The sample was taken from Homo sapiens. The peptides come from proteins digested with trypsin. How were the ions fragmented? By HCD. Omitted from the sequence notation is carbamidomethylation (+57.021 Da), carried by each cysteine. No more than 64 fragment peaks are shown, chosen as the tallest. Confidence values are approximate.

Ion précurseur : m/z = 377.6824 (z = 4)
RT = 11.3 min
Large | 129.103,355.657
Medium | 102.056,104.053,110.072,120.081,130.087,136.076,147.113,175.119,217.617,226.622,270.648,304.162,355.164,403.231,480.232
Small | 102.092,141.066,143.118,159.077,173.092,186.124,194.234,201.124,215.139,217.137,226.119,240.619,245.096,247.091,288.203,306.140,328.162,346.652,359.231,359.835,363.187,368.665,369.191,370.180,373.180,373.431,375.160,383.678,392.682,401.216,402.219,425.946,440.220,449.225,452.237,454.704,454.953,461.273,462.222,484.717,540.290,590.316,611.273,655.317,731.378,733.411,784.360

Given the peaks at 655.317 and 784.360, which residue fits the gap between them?
The residue matching the gap of 129.043 is glutamate (E), residue mass 129.043.

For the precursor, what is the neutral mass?
First m/z − 1.00728, then × 4: 1506.700 Da.

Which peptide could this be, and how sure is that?
1. ERGHMLEN(+0.98)HVER 99%

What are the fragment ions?
110.072 = imm(H), 480.232 = b_4+, 403.231 = y_3+, 175.119 = y_1+, 104.053 = imm(M), 102.056 = a_1+, 270.648 = y_4++, 304.162 = y_2+, 373.180 = precursor-H2O++++, 240.619 = b_4++, 655.317 = y_5+, 383.678 = y_6-H2O++, 784.360 = y_6+, 540.290 = y_4+, 373.431 = precursor-NH3++++, 484.717 = b_8++, 611.273 = b_5+, 449.225 = y_7++, 452.237 = a_4+, 392.682 = y_6++, 306.140 = b_5++, 328.162 = y_5++, 440.220 = y_7-H2O++, 462.222 = b_4-H2O+

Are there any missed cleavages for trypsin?
Missed cleavages: 1; C-terminal to R2.

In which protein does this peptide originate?
Inter-alpha-trypsin inhibitor heavy chain H1 (ITIH1, P19827), residues 553 to 564.